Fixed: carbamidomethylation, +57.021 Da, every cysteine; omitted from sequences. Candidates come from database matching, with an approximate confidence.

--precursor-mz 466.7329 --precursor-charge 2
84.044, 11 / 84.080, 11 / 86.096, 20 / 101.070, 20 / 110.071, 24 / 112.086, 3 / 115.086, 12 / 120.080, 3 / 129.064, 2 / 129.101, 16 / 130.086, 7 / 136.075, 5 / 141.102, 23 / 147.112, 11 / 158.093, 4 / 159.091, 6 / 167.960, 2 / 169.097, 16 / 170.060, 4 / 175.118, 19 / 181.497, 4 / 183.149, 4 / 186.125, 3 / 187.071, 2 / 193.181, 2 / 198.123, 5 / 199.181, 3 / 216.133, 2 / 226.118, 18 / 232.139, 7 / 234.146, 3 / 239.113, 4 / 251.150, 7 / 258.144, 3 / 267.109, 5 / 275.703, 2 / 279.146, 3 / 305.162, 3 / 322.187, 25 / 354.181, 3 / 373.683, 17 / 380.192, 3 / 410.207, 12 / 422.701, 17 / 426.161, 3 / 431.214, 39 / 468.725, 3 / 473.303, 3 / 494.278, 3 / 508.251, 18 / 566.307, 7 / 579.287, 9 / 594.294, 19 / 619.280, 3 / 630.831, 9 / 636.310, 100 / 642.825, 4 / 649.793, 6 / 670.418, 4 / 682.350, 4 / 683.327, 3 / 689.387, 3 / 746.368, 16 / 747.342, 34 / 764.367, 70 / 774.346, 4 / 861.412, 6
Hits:
  APQGAGEFR (0.99)
Modifications: none; Formula: C40H61N13O13; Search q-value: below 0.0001; Protein: RNA recognition motif-containing protein (TGME49_294710, A0A125YVJ3)
Assignments: {"84.044": "immonium E-H2O", "101.070": "immonium Q", "112.086": "immonium R-NH3", "120.080": "immonium F", "129.064": "GA internal", "141.102": "a2", "158.093": "y1-NH3", "169.097": "b2", "175.118": "y1", "187.071": "GE internal", "198.123": "PQ-CO internal", "226.118": "PQ internal", "279.146": "b3-H2O", "305.162": "y2-NH3", "322.187": "y2", "354.181": "b4", "373.683": "y7-H2O++", "422.701": "y8-NH3++", "431.214": "y8++", "508.251": "y4", "579.287": "y5", "619.280": "y6-NH3", "636.310": "y6", "747.342": "y7-NH3", "764.367": "y7", "861.412": "y8"}

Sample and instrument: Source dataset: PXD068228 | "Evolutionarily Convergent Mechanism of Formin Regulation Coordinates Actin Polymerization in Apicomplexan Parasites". Sample species: Toxoplasma gondii ME49. The sample: strain: ME49; extract: in-gel tryptic digest. Enzyme used for proteolysis: trypsin. MS used: Orbitrap Eclipse.